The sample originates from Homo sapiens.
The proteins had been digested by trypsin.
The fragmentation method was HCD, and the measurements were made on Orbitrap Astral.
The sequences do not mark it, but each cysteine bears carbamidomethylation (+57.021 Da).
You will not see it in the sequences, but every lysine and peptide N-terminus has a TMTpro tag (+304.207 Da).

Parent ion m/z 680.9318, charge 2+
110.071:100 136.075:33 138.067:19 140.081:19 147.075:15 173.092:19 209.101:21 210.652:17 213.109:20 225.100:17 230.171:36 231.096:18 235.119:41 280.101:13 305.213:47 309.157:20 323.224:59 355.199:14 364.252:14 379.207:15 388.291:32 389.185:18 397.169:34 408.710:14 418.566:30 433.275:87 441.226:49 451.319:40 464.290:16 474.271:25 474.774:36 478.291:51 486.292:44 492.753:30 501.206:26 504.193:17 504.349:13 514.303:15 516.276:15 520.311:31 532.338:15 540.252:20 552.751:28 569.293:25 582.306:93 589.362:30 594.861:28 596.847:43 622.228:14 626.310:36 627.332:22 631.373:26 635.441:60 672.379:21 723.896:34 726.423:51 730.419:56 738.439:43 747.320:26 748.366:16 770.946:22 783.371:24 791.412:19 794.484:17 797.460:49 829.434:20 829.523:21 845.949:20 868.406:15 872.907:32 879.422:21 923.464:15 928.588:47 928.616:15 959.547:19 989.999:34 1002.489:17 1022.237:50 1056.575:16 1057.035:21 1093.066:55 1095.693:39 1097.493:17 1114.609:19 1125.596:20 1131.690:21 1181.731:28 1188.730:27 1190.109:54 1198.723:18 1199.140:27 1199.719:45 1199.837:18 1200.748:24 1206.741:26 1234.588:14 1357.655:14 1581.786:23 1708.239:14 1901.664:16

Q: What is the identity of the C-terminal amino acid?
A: Lysine, symbol K.

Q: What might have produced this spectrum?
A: QVGHALK (secure)

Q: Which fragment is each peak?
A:
| m/z | ion |
|---|---|
| 451.319 | y1 |
| 635.441 | y3 |
| 829.523 | y5 |
| 928.588 | y6 |
| 433.275 | b1 |
| 532.338 | b2 |
| 589.362 | b3 |
| 726.423 | b4 |
| 797.460 | b5 |
| 355.199 | b4-NH3++ |
| 504.349 | a2 |
| 110.071 | immonium H |
| 305.213 | cleaved tag |

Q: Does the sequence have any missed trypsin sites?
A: The peptide contains none.

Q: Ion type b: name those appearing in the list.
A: b1, b2, b3, b4 and b5.

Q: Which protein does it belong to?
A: Protein Wnt-4 (WNT4, P56705), residues 229 to 235.

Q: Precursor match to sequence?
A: The calculated value is m/z 680.9315, and the resulting error is +0.5 ppm.